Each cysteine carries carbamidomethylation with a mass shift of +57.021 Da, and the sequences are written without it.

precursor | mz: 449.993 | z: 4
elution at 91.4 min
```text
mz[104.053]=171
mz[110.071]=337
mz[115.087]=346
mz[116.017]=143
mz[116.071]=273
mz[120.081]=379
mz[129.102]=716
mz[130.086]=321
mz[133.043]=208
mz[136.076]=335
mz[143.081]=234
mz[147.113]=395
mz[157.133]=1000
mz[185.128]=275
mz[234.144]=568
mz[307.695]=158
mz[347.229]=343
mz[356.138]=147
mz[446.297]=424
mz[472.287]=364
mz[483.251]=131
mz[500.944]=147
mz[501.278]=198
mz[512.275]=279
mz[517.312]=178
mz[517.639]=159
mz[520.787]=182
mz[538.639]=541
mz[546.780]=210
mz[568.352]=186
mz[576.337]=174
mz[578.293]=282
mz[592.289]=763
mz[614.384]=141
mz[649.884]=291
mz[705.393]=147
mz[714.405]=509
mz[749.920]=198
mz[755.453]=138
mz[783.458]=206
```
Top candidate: MSHIVRLGECPAVLSK
Estimated probability: 0.90
Also possible: nothing close
Modifications: only the fixed ones; Formula: C77H133N23O22S2; Calculated monoisotopic mass: 1795.9437 Da; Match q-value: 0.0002; From protein: A-kinase anchor protein SPHKAP (SPHKAP, Q2M3C7); Location: 724-739; Taxon: Homo sapiens; Precursor neutral mass: 1795.943 Da
Peak labels:
| m/z | ion |
|---|---|
| 104.05 | imm(M) |
| 110.07 | imm(H) |
| 129.10 | y(1)-H2O |
| 130.09 | y(1)-NH3 |
| 133.04 | imm(C(cam)) |
| 147.11 | y(1) |
| 234.14 | y(2) |
| 307.70 | y(6) 2+ |
| 347.23 | y(3) |
| 356.14 | b(3) |
| 446.30 | y(4) |
| 512.28 | b(9) 2+ |
| 592.29 | b(10) 2+ |
| 614.38 | y(6) |

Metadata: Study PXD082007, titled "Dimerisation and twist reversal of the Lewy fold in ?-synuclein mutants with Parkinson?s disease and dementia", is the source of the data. Sample species: Homo sapiens. Sample details: material: brain; extract: sarkosyl-insoluble fraction; clinical group: Parkinson's disease; method: label-free LC-MS/MS, Q Exactive Plus. Proteins were digested with trypsin. Fragmentation: HCD.